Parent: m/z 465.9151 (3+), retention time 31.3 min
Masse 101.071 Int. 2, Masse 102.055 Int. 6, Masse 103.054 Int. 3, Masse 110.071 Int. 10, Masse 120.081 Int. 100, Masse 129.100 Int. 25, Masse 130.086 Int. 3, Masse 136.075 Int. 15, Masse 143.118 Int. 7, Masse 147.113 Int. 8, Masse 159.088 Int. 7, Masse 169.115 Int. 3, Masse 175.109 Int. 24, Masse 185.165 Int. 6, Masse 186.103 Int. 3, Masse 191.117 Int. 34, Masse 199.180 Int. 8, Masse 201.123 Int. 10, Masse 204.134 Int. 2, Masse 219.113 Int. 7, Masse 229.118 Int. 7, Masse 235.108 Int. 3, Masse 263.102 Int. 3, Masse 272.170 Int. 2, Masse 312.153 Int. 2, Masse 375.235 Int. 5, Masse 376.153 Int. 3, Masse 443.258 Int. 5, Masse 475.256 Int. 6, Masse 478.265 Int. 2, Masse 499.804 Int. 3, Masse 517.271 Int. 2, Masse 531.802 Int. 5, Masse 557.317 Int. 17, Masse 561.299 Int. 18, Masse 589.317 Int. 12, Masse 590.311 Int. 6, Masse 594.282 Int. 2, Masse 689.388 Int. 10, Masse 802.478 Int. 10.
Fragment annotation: y3 +SLR = 375.235, y5 +GE = 561.299, y6 +K = 689.388, y7 +L = 802.478, y8(2+) +M[+15.9949] = 475.256, y9(2+) +L = 531.802, y10(2+) +D = 589.317, b2 +AF = 219.113, y8-64(2+) = 443.258, y9-64(2+) = 499.804, y10-64(2+) = 557.317, a2 = 191.117, internal SL = 201.123, internal DL = 229.118, internal FD-28 = 235.108, internal FD = 263.102, internal DLM[+15.9949] = 376.153, imm. E = 102.055, imm. F = 120.081
Sequence: AFDLM[+15.9949]LKGESLR [99%]
Modifications: oxidation on M5; Elemental formula: C61H102N16O19S; Calculated monoisotopic mass: 1394.7228 Da; Precursor error: +0.5 ppm; Residues whose order the peaks leave open: A1-F2, G8-E9, S10-R12

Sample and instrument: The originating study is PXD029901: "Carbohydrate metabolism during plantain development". Sample organism: Musa AAB Group. Proteolysis was carried out with trypsin. Mass spectrometer: Q Exactive.